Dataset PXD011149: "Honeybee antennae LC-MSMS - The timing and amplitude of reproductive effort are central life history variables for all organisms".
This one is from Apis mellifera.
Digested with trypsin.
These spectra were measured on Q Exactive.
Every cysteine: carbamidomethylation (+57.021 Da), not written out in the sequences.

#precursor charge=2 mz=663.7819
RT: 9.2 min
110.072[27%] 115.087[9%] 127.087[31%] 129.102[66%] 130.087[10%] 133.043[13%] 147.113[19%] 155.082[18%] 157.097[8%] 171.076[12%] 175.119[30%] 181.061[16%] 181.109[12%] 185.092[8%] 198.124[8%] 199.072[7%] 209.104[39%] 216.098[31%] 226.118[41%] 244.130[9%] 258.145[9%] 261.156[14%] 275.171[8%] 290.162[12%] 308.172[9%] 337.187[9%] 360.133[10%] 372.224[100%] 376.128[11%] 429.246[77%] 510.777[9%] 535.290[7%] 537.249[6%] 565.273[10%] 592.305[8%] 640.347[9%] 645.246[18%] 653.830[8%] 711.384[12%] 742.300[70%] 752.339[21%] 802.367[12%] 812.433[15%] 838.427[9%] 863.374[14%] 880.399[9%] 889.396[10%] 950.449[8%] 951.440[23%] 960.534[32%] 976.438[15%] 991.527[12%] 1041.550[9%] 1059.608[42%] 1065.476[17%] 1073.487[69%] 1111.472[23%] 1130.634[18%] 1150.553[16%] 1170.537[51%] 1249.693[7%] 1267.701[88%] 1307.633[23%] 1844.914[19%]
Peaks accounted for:
147.113  y1
275.171  y2
372.224  y3
535.290  y4
592.305  y5
752.339  y6
880.399  y7
951.440  y8
1111.472  y9
216.098  b2
376.128  b3
129.102  y1-H2O
130.087  y1-NH3
258.145  y2-NH3
863.374  y7-NH3
199.072  b2-NH3
360.133  internal QCA
133.043  imm(C(cam))
Call: SQCAQCGYPQK
Match probability: 0.99
Competing matches: none close
Chemical formula: C53H83N17O19S2
Matched intensity: 28%
Backbone bonds with an ion: 9 of 10
Protein: Ribosomal protein L37 (552494, A0A7M7RDA1)
Taxon: Apis mellifera
Observed mass: 1325.549 Da
Residues whose order the peaks leave open: S1-Q2
Looks chimeric with: VGPPSSGNSDPANK [z=2] - b2 157.097, y2 261.156, y4 429.246, y8 802.367, y9 889.396, y10 976.438, y11 1073.487, y12 1170.537